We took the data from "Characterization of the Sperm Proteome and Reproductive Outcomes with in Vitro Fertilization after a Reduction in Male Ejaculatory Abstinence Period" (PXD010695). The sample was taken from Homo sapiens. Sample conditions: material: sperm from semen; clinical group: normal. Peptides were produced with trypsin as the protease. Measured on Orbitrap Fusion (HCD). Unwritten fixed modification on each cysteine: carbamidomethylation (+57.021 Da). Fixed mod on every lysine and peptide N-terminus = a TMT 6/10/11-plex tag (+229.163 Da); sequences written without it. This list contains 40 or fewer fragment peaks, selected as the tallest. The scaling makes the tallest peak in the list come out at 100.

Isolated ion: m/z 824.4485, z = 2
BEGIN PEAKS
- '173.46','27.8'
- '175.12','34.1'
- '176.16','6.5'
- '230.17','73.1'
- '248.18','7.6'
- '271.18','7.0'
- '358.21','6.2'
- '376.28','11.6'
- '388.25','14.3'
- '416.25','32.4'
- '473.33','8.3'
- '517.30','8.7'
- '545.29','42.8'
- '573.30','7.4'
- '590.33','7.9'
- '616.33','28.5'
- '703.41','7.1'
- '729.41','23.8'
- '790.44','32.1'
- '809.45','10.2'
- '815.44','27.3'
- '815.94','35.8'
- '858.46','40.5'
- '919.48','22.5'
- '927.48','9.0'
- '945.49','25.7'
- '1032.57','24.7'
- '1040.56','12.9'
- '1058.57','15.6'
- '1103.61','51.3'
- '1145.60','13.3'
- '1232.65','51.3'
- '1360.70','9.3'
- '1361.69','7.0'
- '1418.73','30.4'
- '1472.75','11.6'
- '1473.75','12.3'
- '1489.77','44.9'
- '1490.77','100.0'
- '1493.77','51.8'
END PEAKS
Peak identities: 175.12 = y1+ +R, 590.33 = y5+, 703.41 = y6+ +L, 790.44 = y7+ +S, 919.48 = y8+ +E, 1032.57 = y9+ +L, 1103.61 = y10+ +A, 1232.65 = y11+ +E, 416.25 = b1+ +W, 545.29 = b2+ +E, 616.33 = b3+ +A, 729.41 = b4+ +L, 858.46 = b5+ +E, 945.49 = b6+ +S, 1058.57 = b7+ +L, 1145.60 = b8+ +S, 1360.70 = b10+ +QS, 271.18 = y2-NH3+, 358.21 = y3-NH3+, 573.30 = y5-NH3+, 927.48 = b6-H2O+, 1040.56 = b7-H2O+, 388.25 = a1+, 517.30 = a2+, 815.44 = prec-H2O++, 230.17 = cleaved tag, 815.94 = prec-H2O++ iso1
First choice: WEALESLSQSLR
Conf.: 99%
Modifications: only the fixed ones | Formula: C70[13C]4H119N18[15N]O23 | Theoretical neutral mass: 1646.8831 Da | Error: -0.4 ppm | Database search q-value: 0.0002 | Protein match: Protein FAM98C (FAM98C, Q17RN3) | Location: 211-222 | Organism: Homo sapiens | Stretches of unproven order: Q9-S10